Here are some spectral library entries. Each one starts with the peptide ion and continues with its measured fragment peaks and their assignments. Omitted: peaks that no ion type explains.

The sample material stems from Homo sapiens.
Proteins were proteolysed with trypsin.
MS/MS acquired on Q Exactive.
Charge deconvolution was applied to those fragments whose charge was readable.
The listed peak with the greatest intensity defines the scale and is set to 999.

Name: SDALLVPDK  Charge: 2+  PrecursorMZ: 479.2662
{70.066, 394} = imm(P)
{72.081, 448} = imm(V)
{84.081, 236} = imm(K-NH3)
{86.097, 999} = imm(L/I)
{129.102, 314} = y1-H2O
{130.086, 83} = y1-NH3
{147.113, 312} = y1
{157.134, 112} = AL-CO internal
{175.071, 193} = a2
{185.055, 66} = b2-H2O
{185.128, 83} = AL internal
{203.066, 488} = b2
{213.086, 80} = PD internal
{262.139, 72} = y2
{274.103, 356} = b3
{359.191, 561} = y3
{458.261, 61} = y4
How sure: 0.99